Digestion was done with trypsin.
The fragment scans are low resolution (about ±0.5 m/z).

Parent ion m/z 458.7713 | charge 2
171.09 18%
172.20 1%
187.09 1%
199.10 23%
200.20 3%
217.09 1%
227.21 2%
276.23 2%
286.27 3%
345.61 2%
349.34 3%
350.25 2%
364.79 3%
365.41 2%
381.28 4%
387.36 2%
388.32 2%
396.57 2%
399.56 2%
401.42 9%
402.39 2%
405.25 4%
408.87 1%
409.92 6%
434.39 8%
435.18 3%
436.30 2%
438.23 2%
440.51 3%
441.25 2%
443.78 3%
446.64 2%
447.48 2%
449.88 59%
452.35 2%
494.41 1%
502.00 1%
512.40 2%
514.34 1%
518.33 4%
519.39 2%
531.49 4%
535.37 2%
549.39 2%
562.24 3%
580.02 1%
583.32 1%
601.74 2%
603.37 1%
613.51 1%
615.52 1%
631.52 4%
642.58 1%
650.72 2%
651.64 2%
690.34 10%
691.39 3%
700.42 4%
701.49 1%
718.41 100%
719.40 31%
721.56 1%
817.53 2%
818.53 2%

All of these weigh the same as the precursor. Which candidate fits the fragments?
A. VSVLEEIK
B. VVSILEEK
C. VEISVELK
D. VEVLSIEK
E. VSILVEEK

Answer: B
The b and y ions that match come to 8 for A, 11 for B, 2 for C, 4 for D and 7 for E.

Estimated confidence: 99%
Explained peaks:
171.09,a(2)
199.10,b(2)
286.27,b(3)
381.28,b(4)-18
405.25,y(3)
449.88,p-18^2+
512.40,b(5)
518.33,y(4)
631.52,y(5)
700.42,y(6)-18
718.41,y(6)
719.40,y(6) isotope
817.53,y(7)